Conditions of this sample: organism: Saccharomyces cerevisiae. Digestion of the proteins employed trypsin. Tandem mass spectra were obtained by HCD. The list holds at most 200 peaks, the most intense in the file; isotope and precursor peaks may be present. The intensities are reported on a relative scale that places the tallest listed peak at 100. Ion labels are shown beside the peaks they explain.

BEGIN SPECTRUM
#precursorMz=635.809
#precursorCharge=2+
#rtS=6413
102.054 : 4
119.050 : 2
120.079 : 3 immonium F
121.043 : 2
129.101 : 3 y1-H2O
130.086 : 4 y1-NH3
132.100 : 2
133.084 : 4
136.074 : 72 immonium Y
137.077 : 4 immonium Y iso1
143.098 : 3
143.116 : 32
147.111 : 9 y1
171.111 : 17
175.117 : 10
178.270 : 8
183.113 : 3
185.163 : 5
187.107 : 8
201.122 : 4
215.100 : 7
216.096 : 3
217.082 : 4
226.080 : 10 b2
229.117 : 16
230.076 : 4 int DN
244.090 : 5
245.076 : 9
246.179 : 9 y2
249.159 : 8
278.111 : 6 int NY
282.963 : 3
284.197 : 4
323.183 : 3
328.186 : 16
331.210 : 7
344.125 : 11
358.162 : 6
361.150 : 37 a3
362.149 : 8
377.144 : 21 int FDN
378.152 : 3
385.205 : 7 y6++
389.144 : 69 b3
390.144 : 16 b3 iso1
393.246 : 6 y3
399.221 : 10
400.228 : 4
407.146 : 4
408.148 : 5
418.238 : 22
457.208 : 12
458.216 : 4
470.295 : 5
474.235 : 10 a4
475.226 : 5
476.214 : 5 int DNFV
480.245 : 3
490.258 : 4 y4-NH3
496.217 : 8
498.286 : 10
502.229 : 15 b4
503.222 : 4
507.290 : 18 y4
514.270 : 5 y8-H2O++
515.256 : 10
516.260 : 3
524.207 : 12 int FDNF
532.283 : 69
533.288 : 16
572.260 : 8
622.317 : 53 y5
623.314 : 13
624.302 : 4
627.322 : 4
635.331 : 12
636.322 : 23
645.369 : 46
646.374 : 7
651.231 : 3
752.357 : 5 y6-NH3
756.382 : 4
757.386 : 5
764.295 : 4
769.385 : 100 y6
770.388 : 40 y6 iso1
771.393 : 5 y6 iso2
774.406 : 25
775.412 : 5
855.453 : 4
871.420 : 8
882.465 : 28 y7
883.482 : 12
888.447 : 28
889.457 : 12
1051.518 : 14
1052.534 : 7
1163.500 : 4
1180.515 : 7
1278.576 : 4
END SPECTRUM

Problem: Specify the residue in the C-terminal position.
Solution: Lysine, symbol K.

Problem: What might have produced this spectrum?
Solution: [-17.0265]-QNYLFDNFVK
Confidence in the match: near certain

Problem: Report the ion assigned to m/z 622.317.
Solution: The peak at m/z 622.317 is assigned to y5, which represents the last 5 residues (DNFVK), charge 1+.